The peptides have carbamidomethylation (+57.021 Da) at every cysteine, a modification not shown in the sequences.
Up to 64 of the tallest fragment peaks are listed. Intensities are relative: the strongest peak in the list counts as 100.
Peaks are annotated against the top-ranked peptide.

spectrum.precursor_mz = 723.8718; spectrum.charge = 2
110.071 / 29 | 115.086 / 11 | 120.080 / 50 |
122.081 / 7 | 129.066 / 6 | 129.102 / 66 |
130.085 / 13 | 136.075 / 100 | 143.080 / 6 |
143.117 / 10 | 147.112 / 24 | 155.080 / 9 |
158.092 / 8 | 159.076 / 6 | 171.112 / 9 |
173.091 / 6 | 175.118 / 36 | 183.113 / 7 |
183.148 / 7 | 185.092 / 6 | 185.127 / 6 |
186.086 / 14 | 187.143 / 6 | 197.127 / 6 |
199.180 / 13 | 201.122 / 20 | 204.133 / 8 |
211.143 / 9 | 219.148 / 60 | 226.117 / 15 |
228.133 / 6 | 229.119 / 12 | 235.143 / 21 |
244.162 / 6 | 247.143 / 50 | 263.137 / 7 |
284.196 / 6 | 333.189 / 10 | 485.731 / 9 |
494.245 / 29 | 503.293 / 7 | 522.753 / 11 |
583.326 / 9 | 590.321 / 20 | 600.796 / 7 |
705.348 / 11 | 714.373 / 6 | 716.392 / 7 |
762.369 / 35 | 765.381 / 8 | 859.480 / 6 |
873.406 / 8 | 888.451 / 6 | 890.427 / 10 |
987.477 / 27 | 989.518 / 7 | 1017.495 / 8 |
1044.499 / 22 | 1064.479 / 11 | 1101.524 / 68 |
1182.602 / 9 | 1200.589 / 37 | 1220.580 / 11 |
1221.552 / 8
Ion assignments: 175.118 y1, 333.189 y3, 503.293 y5, 590.321 y6, 705.348 y7, 762.369 y8, 890.427 y9, 987.477 y10, 494.245 y10^2, 1044.499 y11, 522.753 y11^2, 1101.524 y12, 1200.589 y13, 600.796 y13^2, 247.143 b2, 158.092 y1-NH3, 873.406 y9-NH3, 485.731 y10-NH3^2, 219.148 a2, 143.117 internal GL-CO, 155.080 internal GP, 159.076 internal TG, 171.112 internal GL, 186.086 internal QG, 226.117 internal PQ, 120.080 Imm-F
Candidates: {"FVVGGPQGDSGLTGR": "firm"}
Modified residues: none
Molecular formula: C62H99N19O21
Calculated mass: 1445.7263 Da
Explained intensity: 53%
Bond coverage: 11 of 14
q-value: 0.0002
Measured neutral mass: 1445.729 Da
Residues whose order the peaks leave open: F1-V2, G11-L12, T13-G14

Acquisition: Recorded for this sample: organism: human gut metagenome; material: feces (ex vivo cultured gut microbiota). Digestion protease: trypsin. Note that the data were acquired on Orbitrap Exploris 480 with HCD fragmentation.